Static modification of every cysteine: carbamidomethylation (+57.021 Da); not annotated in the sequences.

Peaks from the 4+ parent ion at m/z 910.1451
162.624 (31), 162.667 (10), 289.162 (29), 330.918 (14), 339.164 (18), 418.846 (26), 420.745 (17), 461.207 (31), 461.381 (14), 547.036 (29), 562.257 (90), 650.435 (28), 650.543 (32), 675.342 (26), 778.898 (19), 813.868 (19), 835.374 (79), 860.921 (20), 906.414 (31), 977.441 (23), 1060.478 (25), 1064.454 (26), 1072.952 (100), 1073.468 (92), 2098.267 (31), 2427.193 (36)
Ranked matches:
  EKAEEAHVDAHYYEQSQEPTGTCAACITGDNR (strong)
Mods: only the fixed ones
Chemical formula: C149H225N45O58S2
Calculated monoisotopic mass: 3636.5482 Da
Precursor error: +0.9 ppm
Cleavages seen: 8 of 31
Neutral mass: 3636.551 Da
Order taken from the database: E1-E18, P19-C23, G29-D30, N31-R32
Peak assignments: 289.162: y2, 461.207: y4, 562.257: y5, 675.342: y6, 835.374: y7, 906.414: y8, 977.441: y9, 1064.454: b18-NH3²⁺, 1072.952: b18²⁺

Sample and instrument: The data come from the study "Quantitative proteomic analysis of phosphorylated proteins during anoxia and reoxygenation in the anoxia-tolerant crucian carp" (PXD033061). Material from Carassius carassius was analysed. Sample details: material: brain; extract: phosphopeptides (TiO2 enrichment). Protease used: trypsin. Note that the instrument was Q Exactive.